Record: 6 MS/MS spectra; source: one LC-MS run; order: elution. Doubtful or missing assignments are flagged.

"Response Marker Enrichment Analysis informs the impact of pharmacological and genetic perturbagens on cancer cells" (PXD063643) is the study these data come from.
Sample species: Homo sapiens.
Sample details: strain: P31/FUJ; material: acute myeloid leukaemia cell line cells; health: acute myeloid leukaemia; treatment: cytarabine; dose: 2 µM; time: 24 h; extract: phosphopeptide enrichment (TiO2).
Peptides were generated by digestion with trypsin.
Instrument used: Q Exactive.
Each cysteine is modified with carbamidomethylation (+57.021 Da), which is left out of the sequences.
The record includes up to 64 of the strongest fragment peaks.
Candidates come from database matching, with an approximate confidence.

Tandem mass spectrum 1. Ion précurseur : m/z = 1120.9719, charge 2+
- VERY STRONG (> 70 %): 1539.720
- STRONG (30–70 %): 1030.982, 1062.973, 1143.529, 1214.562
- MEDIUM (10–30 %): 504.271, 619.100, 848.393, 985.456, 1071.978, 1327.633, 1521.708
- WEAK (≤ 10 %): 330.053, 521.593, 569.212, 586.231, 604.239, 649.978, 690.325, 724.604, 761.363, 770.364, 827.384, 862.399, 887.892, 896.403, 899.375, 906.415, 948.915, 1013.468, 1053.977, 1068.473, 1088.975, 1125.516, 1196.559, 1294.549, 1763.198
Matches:
1) VM(ox)SSS(ph)NPDLAGTHSAADEEVK	very low
2) VM(ox)S(ph)SSNPDLAGTHSAADEEVK	very low
3) VM(ox)SS(ph)SNPDLAGTHSAADEEVK	very low
The doubt is over which residue is modified.
Organism: Homo sapiens; Observed mass: 2239.929 Da
Labelled peaks (first sequence):
504.271: y4
604.239: b6-98
690.325: y6
761.363: y7
770.364: y15(2+)
827.384: y16(2+)
848.393: y8
948.915: y19-98(2+)
985.456: y9
1068.473: y10-18
1071.978: p-98(2+)
1088.975: p-64(2+)
1125.516: y11-18
1143.529: y11
1196.559: y12-18
1214.562: y12
1327.633: y13
1521.708: y15-18
1539.720: y15

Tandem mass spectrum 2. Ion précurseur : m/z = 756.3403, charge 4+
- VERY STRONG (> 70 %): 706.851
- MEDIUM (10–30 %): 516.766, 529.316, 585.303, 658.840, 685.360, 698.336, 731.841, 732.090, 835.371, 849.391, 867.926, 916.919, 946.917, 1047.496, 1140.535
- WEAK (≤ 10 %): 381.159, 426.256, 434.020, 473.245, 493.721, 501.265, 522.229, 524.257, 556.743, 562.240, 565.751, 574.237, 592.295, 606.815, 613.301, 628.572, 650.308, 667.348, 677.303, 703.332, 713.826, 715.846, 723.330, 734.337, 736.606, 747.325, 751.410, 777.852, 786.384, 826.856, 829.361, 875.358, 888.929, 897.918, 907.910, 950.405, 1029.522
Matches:
1) RSS(ph)LPLDHGSPAQENPESEKSS(ph)PAVSR	low
2) RS(ph)SLPLDHGSPAQENPESEKSS(ph)PAVSR	very low
3) RSS(ph)LPLDHGSPAQENPESEKS(ph)SPAVSR	very low
4) RS(ph)SLPLDHGSPAQENPESEKS(ph)SPAVSR	very low
The doubt is over which residue is modified.
Organism: Homo sapiens; Observed mass: 3021.332 Da
Labelled peaks (first sequence):
473.245: b9-98(2+)
493.721: b8(2+)
516.766: b10-98(2+)
522.229: b9(2+)
529.316: y5
556.743: b10-18(2+)
565.751: b10(2+)
677.303: y12(2+)
685.360: y7-98
713.826: b13(2+)
731.841: p-98(4+)
732.090: p-98(4+) iso1
734.337: y13(2+)
747.325: b20(3+)
751.410: b7-98
786.384: b15-98(2+)
826.856: b15-17(2+)
835.371: b15(2+)
849.391: b7
897.918: y17-98(2+)
946.917: y17(2+)
1029.522: y10-98

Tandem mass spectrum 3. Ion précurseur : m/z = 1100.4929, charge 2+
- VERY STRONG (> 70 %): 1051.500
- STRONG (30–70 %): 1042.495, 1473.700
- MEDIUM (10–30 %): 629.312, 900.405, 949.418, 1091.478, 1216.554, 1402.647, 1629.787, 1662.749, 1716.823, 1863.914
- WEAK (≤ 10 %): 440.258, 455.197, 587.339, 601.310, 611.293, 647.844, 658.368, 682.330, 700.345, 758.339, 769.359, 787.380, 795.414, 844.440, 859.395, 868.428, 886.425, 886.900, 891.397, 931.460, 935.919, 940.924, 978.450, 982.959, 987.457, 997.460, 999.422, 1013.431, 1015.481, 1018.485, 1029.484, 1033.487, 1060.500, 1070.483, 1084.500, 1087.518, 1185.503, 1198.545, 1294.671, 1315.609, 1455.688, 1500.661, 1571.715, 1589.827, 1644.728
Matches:
1) HTFSGVASVES(ph)SSGEAFHVGK	high
2) HTFSGVASVESS(ph)SGEAFHVGK	very low
The doubt is over which residue is modified.
Theoretical neutral mass: 2198.9634 Da; Explained intensity: 72%; Organism: Bos taurus; Observed mass: 2198.971 Da
Labelled peaks (first sequence):
440.258: y4
455.197: b4-18
587.339: y5
601.310: a6
611.293: b6-18
629.312: b6
658.368: y6
682.330: b7-18
700.345: b7
758.339: b16-98(2+)
769.359: b8-18
787.380: b8
844.440: y8
868.428: b9-18
886.425: b9
900.405: b18-98(2+)
931.460: y9
978.450: b20-98(2+)
982.959: y20-98(2+)
997.460: b10-18
1015.481: b10
1018.485: y10
1051.500: p-98(2+)
1084.500: b11-98
1087.518: y11-98
1091.478: p-18(2+)
1185.503: y11
1216.554: y12-98
1315.609: b14-98
1402.647: y14-98
1473.700: y15-98
1500.661: y14
1629.787: y17-98
1662.749: b17-98
1716.823: y18-98
1863.914: y19-98

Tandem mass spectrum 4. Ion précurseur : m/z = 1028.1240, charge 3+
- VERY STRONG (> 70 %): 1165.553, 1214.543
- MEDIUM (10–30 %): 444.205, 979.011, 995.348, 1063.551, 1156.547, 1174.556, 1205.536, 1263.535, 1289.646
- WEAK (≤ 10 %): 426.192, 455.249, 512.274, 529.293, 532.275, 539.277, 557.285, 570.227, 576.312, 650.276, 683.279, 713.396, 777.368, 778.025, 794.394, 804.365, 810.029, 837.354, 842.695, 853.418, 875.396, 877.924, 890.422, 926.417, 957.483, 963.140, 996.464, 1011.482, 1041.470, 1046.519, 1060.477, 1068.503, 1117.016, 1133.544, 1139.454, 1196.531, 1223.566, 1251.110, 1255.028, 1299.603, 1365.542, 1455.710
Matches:
1) TGDLGIPPNPEDRS(ph)PS(ph)PEPIYNSEGKR	high
Theoretical neutral mass: 3081.3482 Da; Explained intensity: 42%; Organism: Homo sapiens; Observed mass: 3081.350 Da
Labelled peaks:
426.192: b5-18
444.205: b5
529.293: a6
532.275: y9(2+)
539.277: b6-18
557.285: b6
576.312: y5
650.276: internal PPNPED
777.368: y13(2+)
853.418: y7
1046.519: y9-17
1060.477: y18-98(2+)
1063.551: y9
1214.543: y21-98(2+)
1255.028: y21-17(2+)
1263.535: y21(2+)
1289.646: y11
1299.603: y23-98(2+)
1455.710: y13-98

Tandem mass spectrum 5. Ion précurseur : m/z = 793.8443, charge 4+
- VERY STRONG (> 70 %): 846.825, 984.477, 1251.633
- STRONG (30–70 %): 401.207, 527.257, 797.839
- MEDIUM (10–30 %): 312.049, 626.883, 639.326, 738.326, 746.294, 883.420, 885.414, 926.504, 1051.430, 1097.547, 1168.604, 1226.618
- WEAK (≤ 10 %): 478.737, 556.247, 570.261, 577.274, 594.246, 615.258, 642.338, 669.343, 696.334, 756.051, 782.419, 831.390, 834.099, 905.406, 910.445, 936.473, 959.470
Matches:
1) DSLLDGHFVLATLSDTDSHS(ph)QDLGS(ph)PER	low
2) DSLLDGHFVLATLSDTDS(ph)HSQDLGS(ph)PER	very low
3) DSLLDGHFVLATLS(ph)DTDSHSQDLGS(ph)PER	very low
4) DSLLDGHFVLATLSDT(ph)DSHSQDLGS(ph)PER	very low
The doubt is over which residue is modified.
Organism: Homo sapiens; Observed mass: 3171.348 Da
Labelled peaks (first sequence):
401.207: y3
527.257: y5-98
594.246: y10-98(2+)
738.326: y6
846.825: y15-98(2+)
883.420: y8-98
885.414: b8
984.477: b9
1097.547: b10
1168.604: b11
1251.633: b12-18

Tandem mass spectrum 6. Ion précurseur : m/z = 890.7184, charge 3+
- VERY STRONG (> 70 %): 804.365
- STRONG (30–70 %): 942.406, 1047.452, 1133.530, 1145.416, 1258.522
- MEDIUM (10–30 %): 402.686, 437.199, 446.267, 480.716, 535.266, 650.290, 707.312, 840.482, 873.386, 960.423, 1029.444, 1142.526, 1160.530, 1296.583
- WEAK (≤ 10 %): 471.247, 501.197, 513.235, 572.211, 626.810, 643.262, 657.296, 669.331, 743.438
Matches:
1) GPGS(ph)RPQISKES(ph)SMERNPYFDK	very low
2) GPGS(ph)RPQISKESS(ph)MERNPYFDK	very low
3) GPGS(ph)RPQIS(ph)KESSMERNPYFDK	very low
4) GPGS(ph)RPQISKESSMERNPY(ph)FDK	very low
The doubt is over which residue is modified.
Observed mass: 2669.133 Da
Labelled peaks (first sequence):
437.199: b8(2+)
480.716: b9(2+)
669.331: y5
873.386: b8
942.406: b9-18
960.423: b9
1258.522: y20(2+)